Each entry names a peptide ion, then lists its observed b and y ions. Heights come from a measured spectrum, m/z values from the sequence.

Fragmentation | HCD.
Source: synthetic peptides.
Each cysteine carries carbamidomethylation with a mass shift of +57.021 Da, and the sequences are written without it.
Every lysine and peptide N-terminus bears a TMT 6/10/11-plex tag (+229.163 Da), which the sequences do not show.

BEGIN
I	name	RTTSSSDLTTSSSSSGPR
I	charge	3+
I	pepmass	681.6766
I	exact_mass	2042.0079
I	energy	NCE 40
M/Z | rel_int | ion
---: | ---: | ---:
175.119 | 0.10 | y1
193.639 | 0.01 | b1^2
272.172 | 0.03 | y2
329.193 | 0.04 | y3
381.719 | 0.02 | b5^2
416.225 | 0.05 | y4
425.235 | 0.03 | b6^2
482.749 | 1.00 | b7^2
503.257 | 0.05 | y5
539.291 | 0.10 | b8^2
589.814 | 0.07 | b9^2
590.289 | 0.10 | y6
640.338 | 0.02 | b10^2
677.321 | 0.17 | y7
727.370 | 0.01 | b12^2
764.353 | 0.31 | y8
865.401 | 0.27 | y9
964.490 | 0.25 | b7
966.449 | 0.21 | y10
1077.574 | 0.03 | b8
1079.533 | 0.08 | y11
1178.621 | 0.02 | b9
END

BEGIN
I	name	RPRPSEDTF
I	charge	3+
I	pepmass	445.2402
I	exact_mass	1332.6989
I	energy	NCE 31
M/Z | rel_int | ion
---: | ---: | ---:
166.086 | 0.33 | y1
193.639 | 0.03 | b1^2
267.134 | 0.06 | y2
320.216 | 0.01 | b3^2
386.271 | 0.03 | b1
476.780 | 0.10 | b6^2
534.293 | 1.00 | b7^2
584.817 | 0.17 | b8^2
948.442 | 0.01 | y8
END

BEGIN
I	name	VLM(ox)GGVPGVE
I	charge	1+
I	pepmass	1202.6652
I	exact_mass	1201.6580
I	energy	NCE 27
M/Z | rel_int | ion
---: | ---: | ---:
329.239 | 0.03 | b1
401.203 | 0.08 | y4
442.323 | 0.05 | b2
589.358 | 0.05 | b3
646.380 | 0.03 | b4
703.401 | 0.08 | b5
761.350 | 0.01 | y8
802.469 | 1.00 | b6
874.434 | 0.02 | y9
899.522 | 0.01 | b7
956.544 | 0.04 | b8
1055.612 | 0.21 | b9
END

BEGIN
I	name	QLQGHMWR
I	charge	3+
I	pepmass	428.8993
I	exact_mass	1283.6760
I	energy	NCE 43
M/Z | rel_int | ion
---: | ---: | ---:
175.119 | 0.34 | y1
315.152 | 0.06 | y4^2
358.229 | 1.00 | b1
361.198 | 0.18 | y2
471.313 | 0.26 | b2
492.239 | 0.29 | y3
599.371 | 0.12 | b3
629.298 | 0.05 | y4
656.393 | 0.07 | b4
686.319 | 0.07 | y5
814.378 | 0.02 | y6
END